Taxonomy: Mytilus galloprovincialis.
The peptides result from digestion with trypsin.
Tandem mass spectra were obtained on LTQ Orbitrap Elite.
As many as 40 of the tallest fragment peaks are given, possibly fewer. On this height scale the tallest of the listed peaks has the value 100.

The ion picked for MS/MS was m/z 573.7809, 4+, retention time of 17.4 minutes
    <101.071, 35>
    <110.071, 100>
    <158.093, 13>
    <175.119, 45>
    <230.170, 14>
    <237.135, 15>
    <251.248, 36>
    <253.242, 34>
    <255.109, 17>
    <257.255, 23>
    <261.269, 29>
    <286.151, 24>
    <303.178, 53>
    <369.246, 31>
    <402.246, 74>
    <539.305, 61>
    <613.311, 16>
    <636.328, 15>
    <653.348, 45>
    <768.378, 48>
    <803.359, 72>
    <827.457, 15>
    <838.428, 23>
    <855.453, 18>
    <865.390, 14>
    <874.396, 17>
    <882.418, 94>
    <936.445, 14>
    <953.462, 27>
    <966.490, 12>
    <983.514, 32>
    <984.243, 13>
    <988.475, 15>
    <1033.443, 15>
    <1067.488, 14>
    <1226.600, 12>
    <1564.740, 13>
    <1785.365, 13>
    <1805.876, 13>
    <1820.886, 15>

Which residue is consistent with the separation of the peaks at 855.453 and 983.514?
The residue matching the gap of 128.061 is glutamine (Q), residue mass 128.059.

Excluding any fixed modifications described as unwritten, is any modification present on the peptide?
Yes, it has a TMT 6/10/11-plex tag on the N-terminus.

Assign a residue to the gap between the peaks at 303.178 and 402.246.
Difference 99.068, in line with valine (V) (residue mass 99.068).

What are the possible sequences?
(tmt)-RPENEQQNNANDNHVQR 99%

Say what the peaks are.
101.071 [Imm-Q]; 110.071 [Imm-H]; 158.093 [y1-NH3]; 175.119 [y1]; 230.170 [intact tag]; 237.135 [internal-HV]; 286.151 [y2-NH3]; 303.178 [y2]; 402.246 [y3]; 539.305 [y4]; 613.311 [b8^2+]; 636.328 [y5-NH3]; 653.348 [y5]; 768.378 [y6]; 827.457 [a5]; 838.428 [b5-NH3]; 855.453 [b5]; 865.390 [y7-NH3]; 882.418 [y7]; 953.462 [y8]; 966.490 [b6-NH3]; 983.514 [b6]